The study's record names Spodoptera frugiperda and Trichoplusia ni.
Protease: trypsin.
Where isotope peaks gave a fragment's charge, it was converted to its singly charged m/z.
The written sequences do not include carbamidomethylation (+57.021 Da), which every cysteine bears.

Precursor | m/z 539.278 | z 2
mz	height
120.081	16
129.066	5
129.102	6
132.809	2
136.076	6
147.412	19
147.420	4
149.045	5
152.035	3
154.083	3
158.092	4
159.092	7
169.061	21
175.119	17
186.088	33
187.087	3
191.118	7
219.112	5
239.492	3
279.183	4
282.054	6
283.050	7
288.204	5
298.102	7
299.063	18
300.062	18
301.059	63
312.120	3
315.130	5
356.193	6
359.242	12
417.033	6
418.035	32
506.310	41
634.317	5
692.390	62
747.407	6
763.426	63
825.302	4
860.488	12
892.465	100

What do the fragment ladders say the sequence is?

The precursor at m/z 539.278 with charge 2+ has a neutral mass of 1076.541 Da.

y ladder, read from the C-terminal end, beginning with water plus a proton (19.018):
y1 175.119: +156.101 = R
y2 288.204: +113.085 = L/I
y3 359.242: +71.038 = A
y4 506.310: +147.068 = F
y5 692.390: +186.080 = W
y6 763.426: +71.036 = A
y7 892.465: +129.039 = E
Delta mass, final y ion to intact peptide (MH+): 185.08 = a mass that would fit A + N, or G + Q

b series, reading in from the N-terminus, initial value a proton (1.007):
b2 186.088: +185.081 = a mass that would fit A + N, or G + Q
b3 315.130: +129.042 = E

These singly charged ions give only part of the sequence: {185.081}EAWFALR. Leu and Ile weigh the same, so both are written L.

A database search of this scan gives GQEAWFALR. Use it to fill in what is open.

185.081 = GQ (calculated 185.080)
The whole peptide comes to 1076.540 Da, against 1076.541 measured.

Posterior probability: 99%
Peaks accounted for: y1 +R = 175.119 | y2 +L = 288.204 | y3 +A = 359.242 | y4 +F = 506.310 | y5 +W = 692.390 | y6 +A = 763.426 | y7 +E = 892.465 | b2 +GQ = 186.088 | b3 +E = 315.130 | b2-NH3 = 169.061 | b3-NH3 = 298.102 | a2 = 158.092 | int FA-CO = 191.118 | int FA = 219.112 | F immonium = 120.081 | W immonium = 159.092